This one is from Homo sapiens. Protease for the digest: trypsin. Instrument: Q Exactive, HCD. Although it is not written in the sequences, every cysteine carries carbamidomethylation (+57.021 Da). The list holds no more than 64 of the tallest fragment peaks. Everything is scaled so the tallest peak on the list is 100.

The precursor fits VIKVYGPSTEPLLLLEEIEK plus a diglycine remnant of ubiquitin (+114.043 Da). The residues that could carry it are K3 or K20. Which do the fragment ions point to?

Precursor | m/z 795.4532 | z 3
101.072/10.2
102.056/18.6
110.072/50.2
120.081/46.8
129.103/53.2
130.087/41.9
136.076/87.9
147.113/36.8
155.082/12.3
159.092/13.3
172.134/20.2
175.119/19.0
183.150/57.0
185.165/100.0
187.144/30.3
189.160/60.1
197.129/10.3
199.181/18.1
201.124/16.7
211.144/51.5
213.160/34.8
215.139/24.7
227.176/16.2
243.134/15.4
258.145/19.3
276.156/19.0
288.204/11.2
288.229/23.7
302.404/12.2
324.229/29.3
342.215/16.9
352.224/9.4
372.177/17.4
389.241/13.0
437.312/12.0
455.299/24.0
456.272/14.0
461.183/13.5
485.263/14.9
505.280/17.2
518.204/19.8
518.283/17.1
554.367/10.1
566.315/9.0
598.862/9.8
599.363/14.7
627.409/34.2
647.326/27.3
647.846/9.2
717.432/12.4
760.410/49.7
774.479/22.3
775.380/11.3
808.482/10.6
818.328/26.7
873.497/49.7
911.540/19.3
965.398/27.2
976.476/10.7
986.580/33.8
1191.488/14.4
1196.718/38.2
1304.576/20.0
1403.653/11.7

y6 at 760.410, y7 at 873.497 and y10 at 1196.718: consistent with K3, not with K20. The modification is on K3: VIK(+114.04)VYGPSTEPLLLLEEIEK.

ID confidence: secure
Peak identities: [(147.113, "y1"), (276.156, "y2"), (389.241, "y3"), (518.283, "y4"), (647.326, "y5"), (760.410, "y6"), (873.497, "y7"), (986.580, "y8"), (1196.718, "y10"), (598.862, "y10 2+"), (213.160, "b2"), (455.299, "b3"), (554.367, "b4"), (717.432, "b5"), (129.103, "y1-H2O"), (130.087, "y1-NH3"), (258.145, "y2-H2O"), (185.165, "a2"), (324.229, "PLL internal"), (372.177, "LEE internal"), (437.312, "PLLL internal"), (485.263, "LLEE internal"), (505.280, "K(+114.04)VY internal"), (102.056, "imm E"), (136.076, "imm Y")]